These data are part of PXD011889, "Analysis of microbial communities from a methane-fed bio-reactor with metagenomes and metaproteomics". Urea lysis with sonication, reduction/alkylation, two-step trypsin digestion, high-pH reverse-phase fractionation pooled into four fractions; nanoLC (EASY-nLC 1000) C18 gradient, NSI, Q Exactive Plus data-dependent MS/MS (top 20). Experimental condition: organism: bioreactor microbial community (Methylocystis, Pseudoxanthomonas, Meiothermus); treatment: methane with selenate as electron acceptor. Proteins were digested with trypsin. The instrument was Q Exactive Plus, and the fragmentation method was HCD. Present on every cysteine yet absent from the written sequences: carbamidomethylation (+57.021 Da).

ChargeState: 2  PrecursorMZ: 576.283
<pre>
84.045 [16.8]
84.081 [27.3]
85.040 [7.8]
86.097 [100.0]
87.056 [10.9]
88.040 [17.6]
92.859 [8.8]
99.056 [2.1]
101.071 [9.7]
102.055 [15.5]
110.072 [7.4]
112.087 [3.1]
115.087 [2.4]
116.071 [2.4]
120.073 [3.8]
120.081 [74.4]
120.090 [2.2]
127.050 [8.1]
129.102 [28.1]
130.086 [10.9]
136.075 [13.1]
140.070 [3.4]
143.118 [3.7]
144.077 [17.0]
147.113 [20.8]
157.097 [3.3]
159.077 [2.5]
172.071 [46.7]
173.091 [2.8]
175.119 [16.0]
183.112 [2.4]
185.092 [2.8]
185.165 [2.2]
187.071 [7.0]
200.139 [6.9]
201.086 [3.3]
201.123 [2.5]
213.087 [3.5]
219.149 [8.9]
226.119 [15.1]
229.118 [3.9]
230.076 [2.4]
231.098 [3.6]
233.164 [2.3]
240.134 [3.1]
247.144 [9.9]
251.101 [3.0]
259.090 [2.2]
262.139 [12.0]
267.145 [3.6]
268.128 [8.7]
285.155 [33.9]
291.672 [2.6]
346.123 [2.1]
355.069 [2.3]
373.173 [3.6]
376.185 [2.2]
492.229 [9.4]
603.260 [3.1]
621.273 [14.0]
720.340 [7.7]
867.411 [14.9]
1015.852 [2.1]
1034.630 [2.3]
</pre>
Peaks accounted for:
imm. L/I	86.097
imm. F	120.081
b2	172.071
b3	285.155
y1-H2O	129.102
imm. K-NH3	84.081
y1	147.113
imm. D	88.040
a2	144.077
imm. E-H2O	84.045
imm. E	102.055
y7	867.411
y5	621.273
y2	262.139
y1-NH3	130.086
a1	87.056
FV internal	247.144
y4	492.229
FV-CO internal	219.149
b3-NH3	268.128
y6	720.340
VE internal	229.118
ET internal	231.098
y3-H2O	373.173
b3-H2O	267.145
ET-H2O internal	213.087
y5-H2O	603.260
VE-CO internal	201.123
FVE internal	376.185
TED internal	346.123
Rank 1: NGLFVETEDK (99%)
Modified residues: none
Explained intensity: 76%
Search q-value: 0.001
Source protein: Carbohydrate porin (F7D13_01985, A0ABX6EG17)
Measured neutral mass: 1150.551 Da
Stretches of unproven order: N1-G2, T7-E8